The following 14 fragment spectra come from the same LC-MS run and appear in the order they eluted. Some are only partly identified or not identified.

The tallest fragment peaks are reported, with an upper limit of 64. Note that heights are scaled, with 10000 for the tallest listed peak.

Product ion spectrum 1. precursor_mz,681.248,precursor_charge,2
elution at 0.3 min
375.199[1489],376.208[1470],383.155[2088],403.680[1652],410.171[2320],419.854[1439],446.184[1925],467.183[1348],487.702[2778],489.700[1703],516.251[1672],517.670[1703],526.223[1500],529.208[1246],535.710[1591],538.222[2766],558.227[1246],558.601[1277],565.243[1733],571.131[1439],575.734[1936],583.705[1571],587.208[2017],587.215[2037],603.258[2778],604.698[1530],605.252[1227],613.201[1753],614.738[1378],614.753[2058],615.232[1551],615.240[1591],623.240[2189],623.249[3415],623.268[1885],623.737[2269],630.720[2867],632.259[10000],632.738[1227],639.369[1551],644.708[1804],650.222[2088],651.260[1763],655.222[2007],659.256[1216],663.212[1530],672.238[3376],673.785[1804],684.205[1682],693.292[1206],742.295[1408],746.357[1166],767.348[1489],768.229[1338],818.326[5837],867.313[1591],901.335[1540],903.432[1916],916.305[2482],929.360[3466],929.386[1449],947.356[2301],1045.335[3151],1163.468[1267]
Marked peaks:
y3 +AER: 375.199
y5 +DD: 605.252
y8 +GSS[+79.9663]: 916.305
y9 +E: 1045.335
y10(2+) +Q: 587.208
y11(2+) +S: 630.720
b4: 446.184
y8-H3PO4: 818.326
y9-H3PO4: 947.356
y10-H3PO4(2+): 538.222
b7-H3PO4: 659.256
precursor-H3PO4(2+): 632.259
precursor-H2O(2+): 672.238
Suggested sequence: TSQEGSS[+79.9663]DDAER 0.60; alternatively TSQEGS[+79.9663]SDDAER 0.35
Positional isomers that this scan does not fully resolve.

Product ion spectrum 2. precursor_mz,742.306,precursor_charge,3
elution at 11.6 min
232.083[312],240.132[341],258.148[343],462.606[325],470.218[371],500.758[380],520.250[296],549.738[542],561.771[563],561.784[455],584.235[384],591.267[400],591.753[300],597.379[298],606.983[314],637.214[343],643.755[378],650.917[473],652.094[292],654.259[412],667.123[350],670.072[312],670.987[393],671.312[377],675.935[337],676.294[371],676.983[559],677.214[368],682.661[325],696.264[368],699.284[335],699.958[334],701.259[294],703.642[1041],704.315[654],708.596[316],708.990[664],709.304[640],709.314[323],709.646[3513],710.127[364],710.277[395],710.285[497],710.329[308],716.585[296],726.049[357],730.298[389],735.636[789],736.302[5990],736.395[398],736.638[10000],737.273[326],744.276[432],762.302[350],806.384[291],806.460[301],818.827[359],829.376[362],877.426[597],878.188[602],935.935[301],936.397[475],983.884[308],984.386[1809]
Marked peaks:
y7: 806.384
y8 +A: 877.426
y18(2+): 984.386
b2 +EK: 258.148
b13(2+): 710.277
b2-H2O: 240.132
b13-H2O(2+): 701.259
b15-H3PO4(2+): 762.302
precursor-H3PO4(3+): 709.646
precursor-H2O(3+): 736.302
precursor-NH3(3+): 736.638
Suggested sequence: EKPNS[+79.9663]GGTKSDS[+79.9663]ASDSQEIK 0.15; alternatively EKPNS[+79.9663]GGTKS[+79.9663]DSASDSQEIK 0.15; alternatively EKPNSGGTKS[+79.9663]DS[+79.9663]ASDSQEIK 0.10; alternatively EKPNSGGT[+79.9663]KSDS[+79.9663]ASDSQEIK 0.05
Positional isomers that this scan does not fully resolve.

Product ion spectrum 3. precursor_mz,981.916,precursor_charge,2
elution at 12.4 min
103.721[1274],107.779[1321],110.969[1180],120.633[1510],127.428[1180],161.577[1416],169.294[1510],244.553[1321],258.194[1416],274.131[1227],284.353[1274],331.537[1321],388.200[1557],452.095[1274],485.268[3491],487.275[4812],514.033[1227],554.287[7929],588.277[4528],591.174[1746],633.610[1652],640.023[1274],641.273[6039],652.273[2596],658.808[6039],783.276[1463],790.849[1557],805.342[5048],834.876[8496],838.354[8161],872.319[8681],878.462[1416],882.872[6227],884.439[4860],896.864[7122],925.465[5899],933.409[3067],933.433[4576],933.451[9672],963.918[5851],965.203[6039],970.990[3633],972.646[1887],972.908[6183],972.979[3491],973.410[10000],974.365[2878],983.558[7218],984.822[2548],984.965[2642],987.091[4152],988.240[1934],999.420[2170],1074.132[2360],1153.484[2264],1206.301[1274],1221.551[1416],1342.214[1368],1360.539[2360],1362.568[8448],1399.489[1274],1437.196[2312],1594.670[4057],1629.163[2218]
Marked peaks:
y16(2+): 882.872
b5: 485.268
b6 +S[+79.9663]: 652.273
y15-H2O(2+): 838.354
b6-H3PO4: 554.287
precursor-H2O(2+): 972.908
precursor-NH3(2+): 973.410
Suggested sequence: TPASKS[+79.9663]PS[+79.9663]EGQTATTSPR 0.20; alternatively TPASKS[+79.9663]PSEGQTATTS[+79.9663]PR 0.15; alternatively T[+79.9663]PASKSPSEGQTATTS[+79.9663]PR 0.05; alternatively T[+79.9663]PASKSPS[+79.9663]EGQTATTSPR 0.05
Positional isomers that this scan does not fully resolve.

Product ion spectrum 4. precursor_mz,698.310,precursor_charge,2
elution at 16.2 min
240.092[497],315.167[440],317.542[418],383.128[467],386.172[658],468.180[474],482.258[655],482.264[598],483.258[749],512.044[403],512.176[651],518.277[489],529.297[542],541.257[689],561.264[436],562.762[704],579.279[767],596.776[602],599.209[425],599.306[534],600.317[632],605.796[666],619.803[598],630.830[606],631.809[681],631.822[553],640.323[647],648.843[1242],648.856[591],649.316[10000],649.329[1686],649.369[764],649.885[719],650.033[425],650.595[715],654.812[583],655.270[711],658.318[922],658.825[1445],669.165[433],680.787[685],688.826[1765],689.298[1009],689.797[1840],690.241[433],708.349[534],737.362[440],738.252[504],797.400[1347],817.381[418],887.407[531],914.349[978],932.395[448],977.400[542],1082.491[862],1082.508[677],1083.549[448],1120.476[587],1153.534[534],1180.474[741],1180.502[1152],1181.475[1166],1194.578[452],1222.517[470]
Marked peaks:
y4: 482.258
y7 +VTD: 797.400
y10 +S[+79.9663]SE: 1180.474
b3 +SKS[+79.9663]: 383.128
b5 +SE: 599.209
b8 +VTD: 914.349
y5-H2O: 579.279
y10-H3PO4: 1082.508
y11-H3PO4(2+): 605.796
b9-H3PO4: 887.407
precursor-H3PO4(2+): 649.316
precursor-H2O(2+): 689.298
precursor-NH3(2+): 689.797
int KS[+79.9663]SE: 512.176
Suggested sequence: SKS[+79.9663]SEVTDAYTK 0.70; alternatively SKSS[+79.9663]EVTDAYTK 0.25
Positional isomers that this scan does not fully resolve.

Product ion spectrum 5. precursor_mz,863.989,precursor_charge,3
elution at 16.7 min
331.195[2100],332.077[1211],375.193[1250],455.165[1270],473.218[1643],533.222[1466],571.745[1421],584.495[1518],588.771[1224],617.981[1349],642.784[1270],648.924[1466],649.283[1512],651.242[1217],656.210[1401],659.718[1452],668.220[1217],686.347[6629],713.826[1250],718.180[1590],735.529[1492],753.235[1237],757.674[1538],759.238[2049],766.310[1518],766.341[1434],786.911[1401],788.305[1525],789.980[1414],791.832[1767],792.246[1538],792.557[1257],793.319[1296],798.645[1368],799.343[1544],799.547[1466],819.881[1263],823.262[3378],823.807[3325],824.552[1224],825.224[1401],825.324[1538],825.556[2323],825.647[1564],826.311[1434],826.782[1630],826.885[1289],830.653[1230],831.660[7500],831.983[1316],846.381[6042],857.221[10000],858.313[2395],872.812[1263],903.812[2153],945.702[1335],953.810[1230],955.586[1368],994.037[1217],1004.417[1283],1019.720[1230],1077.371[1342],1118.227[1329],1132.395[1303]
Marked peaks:
y3 +PSK: 331.195
y7: 686.347
y8 +C[+57.0215]: 846.381
y9(2+) +V: 473.218
b14(2+): 823.262
b15-H3PO4(2+): 823.807
b16-H3PO4(2+): 903.812
precursor-NH3(3+): 858.313
Suggested sequence: HT[+79.9663]PNTS[+79.9663]DNEGSDTEVC[+57.0215]GPNSPSK 0.10; alternatively HT[+79.9663]PNTSDNEGS[+79.9663]DTEVC[+57.0215]GPNSPSK 0.05; alternatively HTPNTS[+79.9663]DNEGS[+79.9663]DTEVC[+57.0215]GPNSPSK 0.05; alternatively HT[+79.9663]PNTSDNEGSDT[+79.9663]EVC[+57.0215]GPNSPSK 0.05
Positional isomers that this scan does not fully resolve.

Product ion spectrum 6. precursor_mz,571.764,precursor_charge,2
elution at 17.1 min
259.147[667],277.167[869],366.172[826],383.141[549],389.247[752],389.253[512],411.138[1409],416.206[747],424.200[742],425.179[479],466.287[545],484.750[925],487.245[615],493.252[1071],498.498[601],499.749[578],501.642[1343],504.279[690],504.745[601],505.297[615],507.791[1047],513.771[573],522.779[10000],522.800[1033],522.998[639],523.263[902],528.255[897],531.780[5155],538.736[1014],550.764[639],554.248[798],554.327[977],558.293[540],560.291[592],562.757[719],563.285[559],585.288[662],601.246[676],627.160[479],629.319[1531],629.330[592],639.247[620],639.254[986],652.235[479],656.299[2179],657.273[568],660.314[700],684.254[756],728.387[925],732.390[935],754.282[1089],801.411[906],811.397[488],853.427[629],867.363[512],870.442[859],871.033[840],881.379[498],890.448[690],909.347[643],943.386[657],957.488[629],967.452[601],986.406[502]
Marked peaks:
y3 +LTR: 389.253
y4 +D: 504.279
y6 +EV: 732.390
y8(2+) +RS[+79.9663]: 528.255
b3 +SRS[+79.9663]: 411.138
b5 +EV: 639.247
b6 +D: 754.282
b7 +L: 867.363
y4-NH3: 487.245
y7-H3PO4: 801.411
y7-H2O: 881.379
b6-H3PO4: 656.299
b7-H2O(2+): 425.179
b8-H3PO4: 870.442
a3: 383.141
precursor-H3PO4(2+): 522.779
precursor-H2O(2+): 562.757
Suggested sequence: SRS[+79.9663]EVDLTR 0.95
Matched intensity: 37% | Cleavages seen: 5 of 8

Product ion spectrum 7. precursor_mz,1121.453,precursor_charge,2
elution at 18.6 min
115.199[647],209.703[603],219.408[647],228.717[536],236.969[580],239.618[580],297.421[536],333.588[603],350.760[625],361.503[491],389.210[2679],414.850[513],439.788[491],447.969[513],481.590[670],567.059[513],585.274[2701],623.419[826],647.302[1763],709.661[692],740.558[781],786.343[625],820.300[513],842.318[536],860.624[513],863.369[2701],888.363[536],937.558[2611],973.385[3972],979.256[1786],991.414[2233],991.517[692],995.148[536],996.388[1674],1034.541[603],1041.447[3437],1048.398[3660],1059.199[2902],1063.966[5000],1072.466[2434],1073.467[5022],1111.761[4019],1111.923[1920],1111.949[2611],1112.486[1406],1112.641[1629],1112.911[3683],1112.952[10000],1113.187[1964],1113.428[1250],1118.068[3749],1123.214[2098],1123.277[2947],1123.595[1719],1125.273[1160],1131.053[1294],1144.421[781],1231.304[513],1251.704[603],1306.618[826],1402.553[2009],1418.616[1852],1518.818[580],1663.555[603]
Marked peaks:
y3 +QNK: 389.210
y5 +EE: 647.302
y7 +SE: 863.369
y11: 1402.553
b17(2+): 1048.398
y12-H3PO4: 1418.616
precursor-H3PO4(2+): 1072.466
precursor-NH3(2+): 1112.952
Suggested sequence: ETQTHENMS[+79.9663]QLSEEEQNK 0.85
Matched intensity: 25% | Cleavages seen: 5 of 17 | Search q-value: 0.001

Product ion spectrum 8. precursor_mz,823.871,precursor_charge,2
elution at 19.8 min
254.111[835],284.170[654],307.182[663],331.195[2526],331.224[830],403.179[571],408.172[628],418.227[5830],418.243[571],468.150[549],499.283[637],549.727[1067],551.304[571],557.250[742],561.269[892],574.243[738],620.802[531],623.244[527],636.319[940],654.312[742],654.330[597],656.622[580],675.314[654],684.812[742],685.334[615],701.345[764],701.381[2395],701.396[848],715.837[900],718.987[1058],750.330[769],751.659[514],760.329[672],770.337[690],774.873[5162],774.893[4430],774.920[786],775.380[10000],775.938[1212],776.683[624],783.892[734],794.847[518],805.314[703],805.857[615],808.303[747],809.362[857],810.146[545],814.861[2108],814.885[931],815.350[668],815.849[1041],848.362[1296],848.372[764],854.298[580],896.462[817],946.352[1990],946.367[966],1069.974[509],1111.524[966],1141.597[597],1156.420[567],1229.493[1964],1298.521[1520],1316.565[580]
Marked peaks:
y3 +PSK: 331.195
y4 +S: 418.227
y7 +PSV: 701.381
y10 +SRS[+79.9663]: 1111.524
y12(2+) +EQ: 684.812
y13(2+) +M: 750.330
b5: 623.244
b7 +RS[+79.9663]: 946.352
b10 +PSV: 1229.493
y5-H2O: 499.283
y11-H3PO4: 1141.597
y13-H3PO4(2+): 701.345
b7-H3PO4: 848.372
b11-H2O: 1298.521
precursor-H3PO4(2+): 774.873
precursor-H2O(2+): 814.861
precursor-NH3(2+): 815.350
precursor-NH3(2+) M+1: 815.849
Suggested sequence: FMEQSRS[+79.9663]PSVSPSK 0.80; alternatively FMEQS[+79.9663]RSPSVSPSK 0.20
Positional isomers that this scan does not fully resolve.

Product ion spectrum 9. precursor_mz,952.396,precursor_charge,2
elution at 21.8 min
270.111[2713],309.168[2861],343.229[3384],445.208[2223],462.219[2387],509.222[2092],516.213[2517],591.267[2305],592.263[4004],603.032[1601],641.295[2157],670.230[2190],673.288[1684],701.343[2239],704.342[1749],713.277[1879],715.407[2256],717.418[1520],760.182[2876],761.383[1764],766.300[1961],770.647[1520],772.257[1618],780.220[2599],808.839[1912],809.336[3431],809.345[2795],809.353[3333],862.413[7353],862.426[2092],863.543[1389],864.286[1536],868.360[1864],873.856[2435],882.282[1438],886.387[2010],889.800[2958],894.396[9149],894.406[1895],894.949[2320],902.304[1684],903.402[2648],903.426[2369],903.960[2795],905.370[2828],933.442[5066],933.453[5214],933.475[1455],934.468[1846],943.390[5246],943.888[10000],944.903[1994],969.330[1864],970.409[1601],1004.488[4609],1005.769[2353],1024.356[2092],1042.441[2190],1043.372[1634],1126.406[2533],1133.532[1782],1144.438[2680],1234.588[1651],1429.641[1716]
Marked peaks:
y4: 462.219
y5 +E: 591.267
y6 +L: 704.342
y8 +TG: 862.413
y9 +A: 933.453
y10 +A: 1004.488
y11 +E: 1133.532
y12 +T: 1234.588
y16(2+): 808.839
b3-H2O: 270.111
b9-H2O: 882.282
b11-H2O: 1024.356
precursor-H3PO4(2+): 903.402
precursor-H2O(2+): 943.390
precursor-NH3(2+): 943.888
y16(2+) M+1: 809.336
y16(2+) M+1: 809.345
Suggested sequence: GTEAS[+79.9663]SGTEAATGLEGEEK 0.65; alternatively GTEASS[+79.9663]GTEAATGLEGEEK 0.30
Positional isomers that this scan does not fully resolve.

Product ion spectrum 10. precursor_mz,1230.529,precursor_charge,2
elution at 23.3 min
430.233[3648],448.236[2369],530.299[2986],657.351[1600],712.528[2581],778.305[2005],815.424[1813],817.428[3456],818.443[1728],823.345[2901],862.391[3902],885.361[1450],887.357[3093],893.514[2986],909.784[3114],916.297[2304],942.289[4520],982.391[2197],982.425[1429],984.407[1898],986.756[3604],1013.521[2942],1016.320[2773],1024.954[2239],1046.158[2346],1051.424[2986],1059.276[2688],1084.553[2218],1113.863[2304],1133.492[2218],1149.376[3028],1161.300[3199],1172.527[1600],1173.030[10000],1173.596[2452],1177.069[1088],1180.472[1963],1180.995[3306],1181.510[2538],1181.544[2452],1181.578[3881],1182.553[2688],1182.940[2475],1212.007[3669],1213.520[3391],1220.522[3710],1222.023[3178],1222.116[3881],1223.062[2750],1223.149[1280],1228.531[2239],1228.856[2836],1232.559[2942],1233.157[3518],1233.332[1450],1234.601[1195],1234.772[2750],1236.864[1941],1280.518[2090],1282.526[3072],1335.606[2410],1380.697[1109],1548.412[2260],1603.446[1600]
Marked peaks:
y9: 982.391
y13: 1280.518
y21(2+): 1051.424
b5: 430.233
b7 +VQ: 657.351
b9 +AS: 815.424
b11 +PT: 1013.521
y13-H3PO4: 1182.553
precursor-H3PO4(2+): 1181.544
precursor-NH3(2+): 1222.023
Suggested sequence: ALSSAVQASPTS[+79.9663]PGGSPSS[+79.9663]PSSGQR 0.30; alternatively ALSSAVQASPTS[+79.9663]PGGSPSSPS[+79.9663]SGQR 0.25; alternatively ALSSAVQASPTS[+79.9663]PGGSPSSPSS[+79.9663]GQR 0.20; alternatively ALSSAVQASPTS[+79.9663]PGGSPS[+79.9663]SPSSGQR 0.10
Positional isomers that this scan does not fully resolve.

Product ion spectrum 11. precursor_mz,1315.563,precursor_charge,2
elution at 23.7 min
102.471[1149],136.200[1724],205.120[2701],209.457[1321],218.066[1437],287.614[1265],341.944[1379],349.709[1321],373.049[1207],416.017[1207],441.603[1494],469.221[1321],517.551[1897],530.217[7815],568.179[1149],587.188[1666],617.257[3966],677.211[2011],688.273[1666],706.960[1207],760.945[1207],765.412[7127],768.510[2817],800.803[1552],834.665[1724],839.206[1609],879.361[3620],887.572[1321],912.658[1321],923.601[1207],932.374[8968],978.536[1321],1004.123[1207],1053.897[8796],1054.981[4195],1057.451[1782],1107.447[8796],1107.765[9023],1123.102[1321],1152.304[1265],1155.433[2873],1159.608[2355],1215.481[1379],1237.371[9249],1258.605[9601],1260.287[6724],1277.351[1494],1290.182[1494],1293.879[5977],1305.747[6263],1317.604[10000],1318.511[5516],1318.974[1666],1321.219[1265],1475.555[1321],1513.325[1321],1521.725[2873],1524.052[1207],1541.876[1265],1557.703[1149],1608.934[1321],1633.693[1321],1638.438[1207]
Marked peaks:
b5: 530.217
b7 +SA: 688.273
Suggested sequence: SPSEESAPTTSPESVS[+79.9663]GSVPSSGSSGR 0.20; alternatively SPSEESAPTTSPESVSGS[+79.9663]VPSSGSSGR 0.10; alternatively SPSEESAPTTS[+79.9663]PESVSGSVPSSGSSGR 0.05; alternatively SPSEESAPTTSPES[+79.9663]VSGSVPSSGSSGR 0.05
Positional isomers that this scan does not fully resolve.

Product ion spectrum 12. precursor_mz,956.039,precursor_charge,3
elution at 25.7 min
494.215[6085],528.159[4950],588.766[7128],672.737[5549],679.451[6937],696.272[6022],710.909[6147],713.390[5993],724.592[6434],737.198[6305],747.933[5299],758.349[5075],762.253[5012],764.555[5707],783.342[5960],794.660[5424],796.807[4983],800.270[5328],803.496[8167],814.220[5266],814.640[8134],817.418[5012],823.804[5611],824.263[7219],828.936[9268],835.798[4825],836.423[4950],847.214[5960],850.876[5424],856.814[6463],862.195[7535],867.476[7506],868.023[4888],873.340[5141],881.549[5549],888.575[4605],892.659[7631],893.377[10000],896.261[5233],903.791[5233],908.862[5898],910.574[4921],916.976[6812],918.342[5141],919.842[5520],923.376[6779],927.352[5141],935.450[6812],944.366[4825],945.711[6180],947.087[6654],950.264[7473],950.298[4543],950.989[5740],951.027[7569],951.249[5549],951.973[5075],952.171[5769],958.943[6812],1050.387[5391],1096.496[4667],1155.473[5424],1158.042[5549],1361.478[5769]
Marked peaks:
y16(2+): 908.862
y23(3+): 868.023
b9: 1050.387
b14(2+): 796.807
y11-H3PO4(2+): 588.766
b8-NH3: 918.342
precursor-H3PO4(3+): 923.376
Suggested sequence: S[+79.9663]PQRAEADDPQDMAC[+57.0215]T[+79.9663]PSGDSLETK 0.20; alternatively S[+79.9663]PQRAEADDPQDMAC[+57.0215]TPS[+79.9663]GDSLETK 0.15; alternatively S[+79.9663]PQRAEADDPQDMAC[+57.0215]TPSGDS[+79.9663]LETK 0.15
Positional isomers that this scan does not fully resolve.

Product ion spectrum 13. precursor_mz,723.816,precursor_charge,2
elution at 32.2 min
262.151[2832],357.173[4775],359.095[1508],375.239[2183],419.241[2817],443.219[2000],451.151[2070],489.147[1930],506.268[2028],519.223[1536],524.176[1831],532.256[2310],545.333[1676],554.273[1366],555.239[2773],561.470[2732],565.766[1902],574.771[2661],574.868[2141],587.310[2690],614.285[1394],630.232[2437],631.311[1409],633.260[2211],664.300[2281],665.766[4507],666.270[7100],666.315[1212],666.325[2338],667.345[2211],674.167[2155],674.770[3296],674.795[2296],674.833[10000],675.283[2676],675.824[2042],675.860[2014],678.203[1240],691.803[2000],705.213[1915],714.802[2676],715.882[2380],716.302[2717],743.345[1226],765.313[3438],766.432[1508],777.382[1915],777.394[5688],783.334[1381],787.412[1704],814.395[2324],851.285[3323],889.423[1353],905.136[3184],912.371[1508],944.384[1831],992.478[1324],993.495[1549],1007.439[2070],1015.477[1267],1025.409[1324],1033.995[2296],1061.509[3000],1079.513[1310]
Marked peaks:
y2 +SR: 262.151
y3 +L: 375.239
y5 +EC[+57.0215]: 664.300
y6 +L: 777.394
y8 +SQ: 992.478
y9 +S: 1079.513
b7: 783.334
b8 +E: 912.371
y9-H2O: 1061.509
y10-H3PO4(2+): 574.771
y11-H3PO4(2+): 631.311
b4-H3PO4: 357.173
b5-H2O: 524.176
b7-H2O: 765.313
b8-H3PO4: 814.395
precursor-H3PO4(2+): 674.833
precursor-H2O(2+): 714.802
Suggested sequence: SLS[+79.9663]SSQLEC[+57.0215]LSR 0.50; alternatively S[+79.9663]LSSSQLEC[+57.0215]LSR 0.25; alternatively SLSS[+79.9663]SQLEC[+57.0215]LSR 0.20
Positional isomers that this scan does not fully resolve.

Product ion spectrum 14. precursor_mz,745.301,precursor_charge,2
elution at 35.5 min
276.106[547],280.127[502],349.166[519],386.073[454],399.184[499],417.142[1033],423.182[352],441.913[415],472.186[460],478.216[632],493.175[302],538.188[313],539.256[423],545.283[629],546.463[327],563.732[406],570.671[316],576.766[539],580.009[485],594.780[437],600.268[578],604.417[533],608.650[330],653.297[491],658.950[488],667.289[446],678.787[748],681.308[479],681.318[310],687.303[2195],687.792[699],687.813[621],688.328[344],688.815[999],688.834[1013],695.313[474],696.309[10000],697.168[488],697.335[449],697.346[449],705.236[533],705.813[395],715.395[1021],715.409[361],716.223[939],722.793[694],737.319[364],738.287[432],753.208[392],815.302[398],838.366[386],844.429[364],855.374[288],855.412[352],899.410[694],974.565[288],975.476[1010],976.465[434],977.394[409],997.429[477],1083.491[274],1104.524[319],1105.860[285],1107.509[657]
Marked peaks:
y4: 545.283
y6 +GI: 715.395
y7 +E: 844.429
y8 +M: 975.476
y9 +E: 1104.524
b3 +S[+79.9663]SM: 386.073
b4-H3PO4: 417.142
precursor-H3PO4(2+): 696.309
Suggested sequence: S[+79.9663]SMEMEGIFNHK 0.75; alternatively SS[+79.9663]MEMEGIFNHK 0.15
Positional isomers that this scan does not fully resolve.

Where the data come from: Sample organism: Homo sapiens. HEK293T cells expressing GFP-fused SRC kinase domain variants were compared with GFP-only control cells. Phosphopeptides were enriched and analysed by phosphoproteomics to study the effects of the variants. Experimental condition: strain: HEK293T; material: cell lysate; extract: TiO2 phosphopeptide enrichment. The digestion used trypsin.